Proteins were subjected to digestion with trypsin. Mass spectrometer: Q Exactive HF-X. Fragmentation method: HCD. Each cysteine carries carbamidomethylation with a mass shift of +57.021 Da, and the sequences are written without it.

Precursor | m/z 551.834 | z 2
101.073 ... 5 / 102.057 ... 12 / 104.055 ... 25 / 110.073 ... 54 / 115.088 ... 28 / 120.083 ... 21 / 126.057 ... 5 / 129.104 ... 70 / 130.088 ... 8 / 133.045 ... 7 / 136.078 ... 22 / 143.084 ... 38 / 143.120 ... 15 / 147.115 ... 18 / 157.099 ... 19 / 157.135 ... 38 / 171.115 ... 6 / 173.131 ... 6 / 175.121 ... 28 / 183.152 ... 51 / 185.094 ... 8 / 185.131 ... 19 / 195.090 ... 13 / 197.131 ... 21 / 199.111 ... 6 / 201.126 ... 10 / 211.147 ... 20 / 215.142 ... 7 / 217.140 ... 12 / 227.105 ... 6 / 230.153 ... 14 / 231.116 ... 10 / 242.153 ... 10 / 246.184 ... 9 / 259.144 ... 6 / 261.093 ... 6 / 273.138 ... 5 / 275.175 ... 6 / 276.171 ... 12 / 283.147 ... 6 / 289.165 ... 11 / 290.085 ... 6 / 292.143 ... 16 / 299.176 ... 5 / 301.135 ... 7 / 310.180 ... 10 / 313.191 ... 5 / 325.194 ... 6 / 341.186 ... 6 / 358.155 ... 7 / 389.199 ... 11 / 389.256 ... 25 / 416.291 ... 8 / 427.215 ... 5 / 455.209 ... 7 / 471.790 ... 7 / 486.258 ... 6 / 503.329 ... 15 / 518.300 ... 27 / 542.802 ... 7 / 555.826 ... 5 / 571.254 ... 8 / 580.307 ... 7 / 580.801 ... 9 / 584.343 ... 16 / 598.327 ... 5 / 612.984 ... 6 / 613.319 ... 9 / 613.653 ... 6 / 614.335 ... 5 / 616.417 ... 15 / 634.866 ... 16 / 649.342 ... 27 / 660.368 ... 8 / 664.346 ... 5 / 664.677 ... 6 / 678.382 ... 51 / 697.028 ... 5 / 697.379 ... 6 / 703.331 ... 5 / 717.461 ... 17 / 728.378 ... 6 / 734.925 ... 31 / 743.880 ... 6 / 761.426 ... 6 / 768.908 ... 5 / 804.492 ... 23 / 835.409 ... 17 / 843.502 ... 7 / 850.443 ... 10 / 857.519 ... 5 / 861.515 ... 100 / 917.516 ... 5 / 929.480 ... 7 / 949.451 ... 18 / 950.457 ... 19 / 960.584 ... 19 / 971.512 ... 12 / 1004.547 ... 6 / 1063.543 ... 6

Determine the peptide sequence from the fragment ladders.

A neutral mass of 1101.653 Da follows from the precursor at m/z 551.834 with charge 2+.

Stepping through the y ions from the C-terminus, beginning from water plus a proton (19.018):
y1 147.115: +128.097 = K
y2 246.184: +99.069 = V
y4 416.291: +170.107 = tentatively A + V, or G + L/I, order unknown
y5 503.329: +87.038 = S
y7 717.461: +214.132 = tentatively L/I + T, order unknown
y8 804.492: +87.031 = S
y9 861.515: +57.023 = G
y10 960.584: +99.069 = V
MH+ - last y ion: 142.08 = maybe A + A

b series | from N-terminus | start H+ (1.007):
b2 143.084: +142.077 = maybe A + A
b3 242.153: +99.069 = V
b4 299.176: +57.023 = G

What the steps support is <gap 142.077>VGS<gap 214.132>S<gap 170.107>VK; they leave the rest open.

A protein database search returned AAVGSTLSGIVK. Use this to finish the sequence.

AA accounts for the 142.077 gap (calc. 142.074).
TL accounts for the 214.132 gap (calc. 214.132).
GI accounts for the 170.107 gap (calc. 170.106).
Whole peptide: calculated 1101.639 Da, measured 1101.653.

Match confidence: almost certain
Peak identities: 115.088 = a2+, 129.104 = y1-H2O+, 130.088 = y1-NH3+, 143.084 = b2+, 147.115 = y1+, 242.153 = b3+, 246.184 = y2+, 299.176 = b4+, 416.291 = y4+, 471.790 = y10-H2O++, 503.329 = y5+, 717.461 = y7+, 804.492 = y8+, 843.502 = y9-H2O+, 861.515 = y9+, 960.584 = y10+